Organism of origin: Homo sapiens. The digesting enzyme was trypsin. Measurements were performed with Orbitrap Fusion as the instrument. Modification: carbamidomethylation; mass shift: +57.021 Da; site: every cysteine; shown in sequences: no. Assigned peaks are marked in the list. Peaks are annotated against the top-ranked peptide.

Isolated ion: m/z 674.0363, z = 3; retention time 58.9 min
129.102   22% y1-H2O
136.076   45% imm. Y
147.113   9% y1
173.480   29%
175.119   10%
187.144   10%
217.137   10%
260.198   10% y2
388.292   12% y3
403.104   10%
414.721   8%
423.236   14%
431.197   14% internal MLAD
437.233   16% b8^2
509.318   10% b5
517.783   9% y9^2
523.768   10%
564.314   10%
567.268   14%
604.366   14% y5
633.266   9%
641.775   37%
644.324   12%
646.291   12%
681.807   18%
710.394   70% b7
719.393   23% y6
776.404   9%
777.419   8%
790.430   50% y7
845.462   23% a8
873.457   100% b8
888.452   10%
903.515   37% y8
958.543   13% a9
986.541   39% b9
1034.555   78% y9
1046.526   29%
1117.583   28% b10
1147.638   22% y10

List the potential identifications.
ARAPISNYIMLADTDKIK
Probability correct: 99%

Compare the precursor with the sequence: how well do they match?
Theoretical m/z 674.0347; mass error +2.4 ppm.

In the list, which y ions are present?
y1, y2, y3, y5, y6, y7, y8, y9 and y10.

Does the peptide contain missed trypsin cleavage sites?
The enzyme failed to cut after R2 and K16, giving a count of 2.